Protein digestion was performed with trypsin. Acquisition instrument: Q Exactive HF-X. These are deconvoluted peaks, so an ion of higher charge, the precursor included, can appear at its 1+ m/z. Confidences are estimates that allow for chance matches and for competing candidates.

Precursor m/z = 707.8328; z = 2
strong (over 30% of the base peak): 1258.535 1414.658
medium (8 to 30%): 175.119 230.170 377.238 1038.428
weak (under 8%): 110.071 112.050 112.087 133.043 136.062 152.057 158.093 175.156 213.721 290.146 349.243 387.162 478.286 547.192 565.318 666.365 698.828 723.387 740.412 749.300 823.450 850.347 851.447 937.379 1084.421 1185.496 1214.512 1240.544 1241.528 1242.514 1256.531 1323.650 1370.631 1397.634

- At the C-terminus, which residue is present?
  R, that is, arginine.

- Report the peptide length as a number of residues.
  10 residues long.

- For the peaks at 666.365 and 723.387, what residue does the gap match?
  The gap equals 57.022 and corresponds to glycine (G), which has a residue mass of 57.021.

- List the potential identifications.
  [+229.1629]-FTSTGQC[+57.0215]NDR (high, 99%)

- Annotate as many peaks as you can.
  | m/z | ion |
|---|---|
| 112.087 | immonium R-17 |
| 133.043 | immonium C(cam) |
| 158.093 | y1-17 |
| 175.119 | y1 |
| 230.170 | tag ion |
| 290.146 | y2 |
| 349.243 | a1 |
| 377.238 | b1 |
| 387.162 | y3-17 |
| 478.286 | b2 |
| 547.192 | y4-17 |
| 565.318 | b3 |
| 666.365 | b4 |
| 698.828 | prec-18^2 |
| 723.387 | b5 |
| 749.300 | y6 |
| 823.450 | a6 |
| 850.347 | y7 |
| 851.447 | b6 |
| 937.379 | y8 |
| 1038.428 | y9 |
| 1240.544 | b9 |
| 1414.658 | prec |